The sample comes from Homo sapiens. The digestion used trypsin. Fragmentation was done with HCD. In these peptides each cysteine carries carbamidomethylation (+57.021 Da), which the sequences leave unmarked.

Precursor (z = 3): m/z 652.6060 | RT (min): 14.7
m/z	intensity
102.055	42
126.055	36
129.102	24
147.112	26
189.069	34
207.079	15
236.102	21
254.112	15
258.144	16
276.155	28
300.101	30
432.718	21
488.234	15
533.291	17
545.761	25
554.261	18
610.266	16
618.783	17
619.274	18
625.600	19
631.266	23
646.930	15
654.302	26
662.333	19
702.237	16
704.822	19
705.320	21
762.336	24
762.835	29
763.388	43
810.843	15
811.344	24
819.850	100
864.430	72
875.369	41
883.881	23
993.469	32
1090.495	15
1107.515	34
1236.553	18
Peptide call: (+43.01)-M(+15.99)QNDTAENETTEKEEK (confident)
Mods: carbamylation on the N-terminus and oxidation on M1 | Chemical formula: C75H122N22O37S | Calculated mass: 1954.8062 Da | Explained intensity: 61% | Backbone bonds with an ion: 12 of 15 | From protein: Caldesmon (CALD1, Q05682) | Neutral mass: 1954.796 Da
Peaks accounted for: 102.055 = imm. E, 129.102 = y1-H2O, 147.112 = y1, 258.144 = y2-H2O, 276.155 = y2, 432.718 = y7++, 488.234 = y8-H2O++, 533.291 = y4, 554.261 = y9++, 610.266 = y10-NH3++, 618.783 = y10++, 646.930 = precursor-NH3+++, 654.302 = y11++, 662.333 = y5, 704.822 = y12++, 705.320 = y12++ M+1, 762.336 = y13++, 762.835 = y13++ M+1, 763.388 = y6, 810.843 = y14-NH3++, 811.344 = y14-NH3++ M+1, 864.430 = y7, 993.469 = y8, 1090.495 = y9-NH3, 1107.515 = y9, 1236.553 = y10